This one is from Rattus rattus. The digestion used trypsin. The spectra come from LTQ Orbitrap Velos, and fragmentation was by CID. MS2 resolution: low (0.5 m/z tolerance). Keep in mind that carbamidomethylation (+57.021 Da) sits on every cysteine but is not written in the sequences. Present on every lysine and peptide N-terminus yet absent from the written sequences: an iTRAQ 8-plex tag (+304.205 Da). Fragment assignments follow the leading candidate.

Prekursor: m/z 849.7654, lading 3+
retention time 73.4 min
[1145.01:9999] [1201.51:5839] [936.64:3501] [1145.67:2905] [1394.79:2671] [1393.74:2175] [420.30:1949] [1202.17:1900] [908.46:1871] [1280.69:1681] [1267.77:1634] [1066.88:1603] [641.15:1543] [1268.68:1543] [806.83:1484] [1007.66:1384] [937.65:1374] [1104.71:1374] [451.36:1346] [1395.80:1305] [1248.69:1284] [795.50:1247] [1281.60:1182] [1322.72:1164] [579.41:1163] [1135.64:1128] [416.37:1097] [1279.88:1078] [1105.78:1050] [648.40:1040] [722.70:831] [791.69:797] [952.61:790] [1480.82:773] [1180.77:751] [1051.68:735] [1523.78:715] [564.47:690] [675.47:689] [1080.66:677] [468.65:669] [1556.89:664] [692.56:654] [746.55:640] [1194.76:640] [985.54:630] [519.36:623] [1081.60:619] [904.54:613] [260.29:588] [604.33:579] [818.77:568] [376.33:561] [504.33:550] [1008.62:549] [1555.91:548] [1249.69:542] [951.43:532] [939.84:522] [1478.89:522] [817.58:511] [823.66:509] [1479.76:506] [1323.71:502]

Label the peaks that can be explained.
{"260.29": "y2", "416.37": "y3", "579.41": "y4", "641.15": "y10^2", "722.70": "y11^2", "795.50": "a4", "806.83": "y13^2", "823.66": "b4", "936.64": "b5", "937.65": "b5 iso1", "1066.88": "b15^2", "1104.71": "b7", "1105.78": "b7 iso1", "1135.64": "b16-H2O^2", "1145.01": "b16^2", "1201.51": "b17^2", "1267.77": "b8", "1268.68": "b8 iso1", "1280.69": "y10", "1281.60": "y10 iso1"}

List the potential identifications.
YQLNLPAYPDTECVYRLQ (firm)

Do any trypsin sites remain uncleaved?
1 skipped, after R16.